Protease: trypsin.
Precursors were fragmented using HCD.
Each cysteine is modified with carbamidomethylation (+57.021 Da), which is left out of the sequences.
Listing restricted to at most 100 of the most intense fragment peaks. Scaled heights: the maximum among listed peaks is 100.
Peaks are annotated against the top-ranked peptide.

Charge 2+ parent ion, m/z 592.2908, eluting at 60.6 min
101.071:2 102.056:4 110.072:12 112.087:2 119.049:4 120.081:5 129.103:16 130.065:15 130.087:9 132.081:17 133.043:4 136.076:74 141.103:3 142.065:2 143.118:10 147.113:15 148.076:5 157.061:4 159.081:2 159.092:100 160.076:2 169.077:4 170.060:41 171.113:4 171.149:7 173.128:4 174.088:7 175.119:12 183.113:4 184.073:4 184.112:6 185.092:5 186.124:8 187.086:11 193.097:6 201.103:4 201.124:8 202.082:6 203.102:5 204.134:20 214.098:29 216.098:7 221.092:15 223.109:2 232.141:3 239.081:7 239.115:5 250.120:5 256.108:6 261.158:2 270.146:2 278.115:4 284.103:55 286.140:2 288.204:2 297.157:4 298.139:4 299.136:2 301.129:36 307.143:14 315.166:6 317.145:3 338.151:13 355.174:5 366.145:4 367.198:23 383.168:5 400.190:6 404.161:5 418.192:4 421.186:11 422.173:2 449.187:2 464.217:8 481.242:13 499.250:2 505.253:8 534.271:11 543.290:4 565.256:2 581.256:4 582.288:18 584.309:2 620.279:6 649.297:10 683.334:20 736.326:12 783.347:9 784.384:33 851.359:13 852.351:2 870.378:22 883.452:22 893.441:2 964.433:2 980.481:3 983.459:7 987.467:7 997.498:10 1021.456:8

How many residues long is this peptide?
The peptide is 10 residues long.

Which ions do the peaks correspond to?
y1 +K at 147.113 | y2 +G at 204.134 | y3 +Y at 367.198 | y4 +N at 481.242 | y5 +T at 582.288 | y6 +T at 683.334 | y7 +T at 784.384 | y8 +V at 883.452 | y9 +N at 997.498 | y9++ at 499.250 | b2 +WN at 301.129 | y1-H2O at 129.103 | y1-NH3 at 130.087 | y2-H2O at 186.124 | y4-NH3 at 464.217 | y5-NH3 at 565.256 | b2-NH3 at 284.103 | b3-NH3 at 383.168 | internal VT-CO at 173.128 | internal VT-H2O at 183.113 | internal TT-H2O at 185.092 | internal VT at 201.124 | internal TT at 203.102 | internal TN at 216.098 | internal NY-CO at 250.120 | internal NY at 278.115 | internal NVT-H2O at 297.157 | internal TTN-H2O at 299.136 | internal NVT at 315.166 | internal TTN at 317.145 | internal TTTN at 418.192 | immonium Y at 136.076 | immonium W at 159.092

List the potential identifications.
1. WNVTTTNYGK - 99%
Another precursor seems to contribute: YGLDSDLNCK (2+, m/z 592.77): b2 at 221.092 | y2 at 307.143 | y3 at 421.186 | y4 at 534.271 | y5 at 649.297 | y6 at 736.326 | y7 at 851.359 | y9 at 1021.456